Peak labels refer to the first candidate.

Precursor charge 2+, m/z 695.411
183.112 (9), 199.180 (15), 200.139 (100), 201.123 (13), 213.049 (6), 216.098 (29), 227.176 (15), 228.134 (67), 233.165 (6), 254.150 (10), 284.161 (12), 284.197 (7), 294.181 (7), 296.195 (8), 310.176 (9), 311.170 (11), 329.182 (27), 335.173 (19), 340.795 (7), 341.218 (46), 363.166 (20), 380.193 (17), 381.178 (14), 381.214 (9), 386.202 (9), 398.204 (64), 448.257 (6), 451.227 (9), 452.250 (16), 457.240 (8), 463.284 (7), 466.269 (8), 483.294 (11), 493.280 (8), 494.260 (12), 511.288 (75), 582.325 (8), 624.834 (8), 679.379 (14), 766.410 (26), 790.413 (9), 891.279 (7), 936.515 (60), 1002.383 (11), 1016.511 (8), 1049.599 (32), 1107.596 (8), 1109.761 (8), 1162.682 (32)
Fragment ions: y2 (310.176), y3 (381.214), y4 (452.250), y7 (679.379), y8 (766.410), y10 (936.515), y11 (1049.599), y12 (1162.682), b2 (228.134), b3 (341.218), a2 (200.139), internal-IS-18 (183.112), internal-IL-28 (199.180), internal-IS (201.123), internal-IL (227.176), internal-LLG (284.197)
Candidate: NILLGISGGIAAYK
ID confidence: high, 99%
Monoisotopic mass: 1388.8028 Da
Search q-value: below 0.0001
Observed mass: 1388.807 Da

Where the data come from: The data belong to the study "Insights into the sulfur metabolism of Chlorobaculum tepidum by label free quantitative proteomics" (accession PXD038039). The sample is from Chlorobaculum tepidum TLS. Conditions of this sample: material: whole cell lysate; time: 40 hours post incubation. Digestion: trypsin. The data were collected using HCD fragmentation.